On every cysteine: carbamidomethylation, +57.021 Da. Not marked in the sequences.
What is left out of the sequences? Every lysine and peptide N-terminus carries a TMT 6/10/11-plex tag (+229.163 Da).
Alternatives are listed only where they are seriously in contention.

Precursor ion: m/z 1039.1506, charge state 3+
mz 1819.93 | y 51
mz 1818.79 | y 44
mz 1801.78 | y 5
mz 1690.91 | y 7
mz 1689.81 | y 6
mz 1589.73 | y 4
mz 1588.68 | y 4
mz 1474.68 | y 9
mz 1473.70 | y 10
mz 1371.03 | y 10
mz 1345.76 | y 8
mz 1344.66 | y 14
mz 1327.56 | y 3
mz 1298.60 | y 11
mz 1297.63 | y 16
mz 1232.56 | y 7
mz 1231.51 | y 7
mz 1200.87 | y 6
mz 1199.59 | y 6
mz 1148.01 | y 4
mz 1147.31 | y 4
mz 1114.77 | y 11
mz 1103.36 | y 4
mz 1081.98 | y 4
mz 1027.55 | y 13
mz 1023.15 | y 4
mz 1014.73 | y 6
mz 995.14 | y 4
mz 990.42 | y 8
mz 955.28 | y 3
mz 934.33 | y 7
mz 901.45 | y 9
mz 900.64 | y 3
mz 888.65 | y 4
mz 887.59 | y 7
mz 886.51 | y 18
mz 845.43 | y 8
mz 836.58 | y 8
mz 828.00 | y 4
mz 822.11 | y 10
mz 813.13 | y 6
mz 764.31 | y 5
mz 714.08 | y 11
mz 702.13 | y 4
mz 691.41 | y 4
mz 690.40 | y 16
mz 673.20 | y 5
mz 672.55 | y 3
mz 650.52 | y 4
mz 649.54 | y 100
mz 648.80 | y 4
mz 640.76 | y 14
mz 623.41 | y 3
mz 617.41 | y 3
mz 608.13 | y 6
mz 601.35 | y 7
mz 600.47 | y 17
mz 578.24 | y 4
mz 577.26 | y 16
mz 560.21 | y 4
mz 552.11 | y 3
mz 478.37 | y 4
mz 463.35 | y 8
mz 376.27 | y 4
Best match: IDEDGENTQIEDTEPM[Oxidation]S[Phospho]PVLNSK
Certainty: almost certain, 99%
Alternatives: none close
Chemical formula: C121[13C]8H210N29[15N]2O53PS
Theoretical neutral mass: 3114.4358 Da
Explained intensity: 75%
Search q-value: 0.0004
Protein's organism: Homo sapiens
Stretches of unproven order: I1-E6, N7-T8, P15-S17, P18-V19
Peak annotations:
- y1+, 376.27
- y2+, 463.35
- y3+, 577.26
- y4+, 690.40
- y6+, 886.51
- y9+, 1297.63
- y9++, 649.54
- y10++, 714.08
- y11++, 764.31
- y12++, 822.11
- y17++, 1114.77
- b8+, 1103.36
- b9+, 1231.51
- b10+, 1344.66
- b11+, 1473.70
- b12+, 1588.68
- b13+, 1689.81
- b13++, 845.43
- b14+, 1818.79
- b22++, 1371.03
- y3-NH3+, 560.21
- y7-H3PO4++, 478.37
- y9-H3PO4+, 1199.59
- y9-H3PO4++, 600.47
- b14-NH3+, 1801.78
- y3+ isotope, 578.24
- y4+ isotope, 691.41
- y6+ isotope, 887.59
- b9+ isotope, 1232.56
- y9+ isotope, 1298.60
- b10+ isotope, 1345.76
- b11+ isotope, 1474.68
- b12+ isotope, 1589.73
- b13+ isotope, 1690.91
- b14+ isotope, 1819.93

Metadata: The sample was sourced from Homo sapiens. Sample conditions: strain: HEK293T; material: cells; extract: phosphopeptide enrichment (Fe-NTA); fraction: 3. For digestion, trypsin was used. Acquisition details: instrument Orbitrap Fusion Lumos, fragmentation CID. Fragments were measured at unit resolution, so match them within 0.5 m/z.